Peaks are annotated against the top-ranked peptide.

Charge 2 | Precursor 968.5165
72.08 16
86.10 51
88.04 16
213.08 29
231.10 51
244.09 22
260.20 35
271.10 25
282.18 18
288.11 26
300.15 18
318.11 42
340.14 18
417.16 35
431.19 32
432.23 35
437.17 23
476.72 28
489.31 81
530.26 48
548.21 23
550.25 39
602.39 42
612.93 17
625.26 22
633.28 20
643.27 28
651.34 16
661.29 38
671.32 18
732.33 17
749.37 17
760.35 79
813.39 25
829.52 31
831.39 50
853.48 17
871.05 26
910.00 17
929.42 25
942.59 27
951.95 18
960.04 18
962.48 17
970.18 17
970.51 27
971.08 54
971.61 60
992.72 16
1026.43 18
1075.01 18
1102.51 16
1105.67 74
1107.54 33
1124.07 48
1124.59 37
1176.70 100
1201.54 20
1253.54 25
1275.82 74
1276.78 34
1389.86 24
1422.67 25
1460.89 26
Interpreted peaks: 260.20 y2 +IK | 489.31 y5 +GTA | 602.39 y6 +L | 829.52 y8 +QV | 942.59 y9 +L | 1105.67 y10 +Y | 1176.70 y11 +A | 853.48 y16++ | 231.10 b2 +TE | 548.21 b5 +MDA | 661.29 b6 +L | 760.35 b7 +V | 831.39 b8 +A | 1107.54 b10 +YL | 213.08 b2-H2O | 643.27 b6-H2O | 813.39 b8-H2O | 318.11 int(MDA) | 431.19 int(MDAL) | 72.08 Imm-V | 86.10 Imm-L/I
Peptide: TEMDALVAYLQVLGTAIK, secure, 99%
Precursor mass error: -10.5 ppm; Cleavages seen: 10 of 17; From protein: Cytochrome c oxidase subunit, cbb3-type (ccoO-I, Q88F48); Order taken from the database: T1-E2, M3-A5, Q11-V12, G14-A16, I17-K18

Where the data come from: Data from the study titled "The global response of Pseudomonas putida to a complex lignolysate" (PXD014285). The sample was obtained from Pseudomonas putida KT2440. Sample details: strain: KT2440; material: cell pellet; time: 10 hours. Cleaved with trypsin. Instrument: 6550 iFunnel Q-TOF LC/MS.